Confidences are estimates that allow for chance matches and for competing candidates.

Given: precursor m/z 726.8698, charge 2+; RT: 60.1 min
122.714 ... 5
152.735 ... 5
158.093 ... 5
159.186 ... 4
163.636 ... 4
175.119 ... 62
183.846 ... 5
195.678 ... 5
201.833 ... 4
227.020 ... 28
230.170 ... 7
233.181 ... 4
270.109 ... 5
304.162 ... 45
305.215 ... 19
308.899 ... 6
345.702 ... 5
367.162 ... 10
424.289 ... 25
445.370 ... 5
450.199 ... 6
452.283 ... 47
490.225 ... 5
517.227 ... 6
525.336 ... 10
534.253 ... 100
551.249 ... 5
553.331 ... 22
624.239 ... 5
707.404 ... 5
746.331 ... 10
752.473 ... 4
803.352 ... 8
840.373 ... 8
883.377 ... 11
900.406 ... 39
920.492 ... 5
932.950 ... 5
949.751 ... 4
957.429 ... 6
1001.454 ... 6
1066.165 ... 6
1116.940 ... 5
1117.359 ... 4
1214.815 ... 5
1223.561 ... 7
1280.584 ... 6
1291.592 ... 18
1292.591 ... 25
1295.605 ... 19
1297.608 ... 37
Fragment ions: 175.119 (y1 +R), 304.162 (y2 +E), 534.253 (y4 +TE), 746.331 (y6 +PD), 803.352 (y7 +G), 900.406 (y8 +P), 1001.454 (y9 +T), 452.283 (b1 +(tmtpro)-F), 553.331 (b2 +T), 707.404 (b4 +PG), 158.093 (y1-NH3), 517.227 (y4-NH3), 883.377 (y8-NH3), 424.289 (a1), 525.336 (a2), 270.109 (GPD internal), 367.162 (PGPD internal), 305.215 (whole tag)
Top candidate: (tmtpro)-FTPGPDTEER - 0.99
PTMs: a TMTpro tag on the N-terminus
Calculated monoisotopic mass: 1451.7217 Da
Mass error: +2.3 ppm
Explained intensity: 61%
Source protein: Thiamine-triphosphatase (Thtpa, Q8CGV7)
Location: 12-21
Organism: Rattus norvegicus
Measured neutral mass: 1451.725 Da
Order taken from the database: P5-D6, T7-E8

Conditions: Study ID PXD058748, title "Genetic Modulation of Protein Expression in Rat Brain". The sample under study is from Rattus norvegicus. Experimental condition: material: whole brain. Protein digestion was performed with trypsin. Setup: Orbitrap Fusion, HCD.